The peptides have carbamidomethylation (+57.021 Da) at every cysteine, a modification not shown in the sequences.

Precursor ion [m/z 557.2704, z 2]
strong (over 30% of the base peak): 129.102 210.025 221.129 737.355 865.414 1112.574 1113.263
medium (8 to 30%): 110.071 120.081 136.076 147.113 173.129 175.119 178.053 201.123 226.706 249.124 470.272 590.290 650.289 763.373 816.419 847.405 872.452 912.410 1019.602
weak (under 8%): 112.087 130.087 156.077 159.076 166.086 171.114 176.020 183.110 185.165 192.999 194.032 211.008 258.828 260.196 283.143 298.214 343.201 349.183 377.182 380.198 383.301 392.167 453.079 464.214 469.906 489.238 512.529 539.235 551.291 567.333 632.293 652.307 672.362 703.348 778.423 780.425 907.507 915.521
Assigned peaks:
175.119 → y1
489.238 → y4
590.290 → y5
737.355 → y6
865.414 → y7
249.124 → b2
377.182 → b3
847.405 → y7-H2O
221.129 → a2
112.087 → imm R-NH3
120.081 → imm F
Interpretation: TFQFTNEAR
Est. probability: 99%
Mods: none; Molecular formula: C49H72N14O16; Calculated monoisotopic mass: 1112.5251 Da; Intensity explained: 27%; Bonds covered: 5 of 8; Species: Homo sapiens; Peptide ends: one end was not made by the enzyme

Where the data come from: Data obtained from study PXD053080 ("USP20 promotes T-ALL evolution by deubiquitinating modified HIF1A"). Species: Homo sapiens. Conditions of this sample: material: cell lysate immunoprecipitate; genotype: USP20-Flag overexpression; treatment: control IgG pull-down. The proteins had been digested by trypsin. Instrument = Orbitrap Exploris 480. These are deconvoluted peaks, so an ion of higher charge, the precursor included, can appear at its 1+ m/z.